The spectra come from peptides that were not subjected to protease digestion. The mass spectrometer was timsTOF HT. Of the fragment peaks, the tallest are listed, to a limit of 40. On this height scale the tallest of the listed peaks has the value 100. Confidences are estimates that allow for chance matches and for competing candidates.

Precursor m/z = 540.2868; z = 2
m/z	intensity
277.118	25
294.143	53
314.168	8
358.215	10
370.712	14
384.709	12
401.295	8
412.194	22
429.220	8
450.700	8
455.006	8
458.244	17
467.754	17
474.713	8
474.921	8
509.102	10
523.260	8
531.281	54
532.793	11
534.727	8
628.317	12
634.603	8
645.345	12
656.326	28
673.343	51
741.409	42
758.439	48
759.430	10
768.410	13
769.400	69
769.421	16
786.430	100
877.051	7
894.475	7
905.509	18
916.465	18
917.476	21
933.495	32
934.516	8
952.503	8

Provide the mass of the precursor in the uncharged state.
Neutral mass = 2 × (m/z − 1.00728) = 1078.559 Da.

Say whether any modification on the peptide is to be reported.
No reportable modification.

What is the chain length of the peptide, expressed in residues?
A total of 9 residues.

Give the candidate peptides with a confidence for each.
1. QGSRPFIFQ 99%

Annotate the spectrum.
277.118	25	y2-NH3
294.143	53	y2
314.168	8	?
358.215	10	int. PFI
370.712	14	?
384.709	12	b7-H2O++
401.295	8	?
412.194	22	b4-NH3
429.220	8	b4
450.700	8	?
455.006	8	?
458.244	17	b8-H2O++
467.754	17	?
474.713	8	?
474.921	8	?
509.102	10	?
523.260	8	?
531.281	54	precursor-H2O++
532.793	11	?
534.727	8	?
628.317	12	?
634.603	8	?
645.345	12	a6
656.326	28	b6-NH3
673.343	51	b6
741.409	42	?
758.439	48	?
759.430	10	?
768.410	13	b7-H2O
769.400	69	b7-NH3
769.421	16	?
786.430	100	b7
877.051	7	?
894.475	7	y7
905.509	18	?
916.465	18	b8-NH3
917.476	21	b8-NH3 13C
933.495	32	b8
934.516	8	?
952.503	8	?

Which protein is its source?
Alpha-amylase 1 (Amy1, P00687), residues 239 to 247; the same sequence is also encoded elsewhere (other genes: 3).

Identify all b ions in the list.
b4, b6, b7 and b8.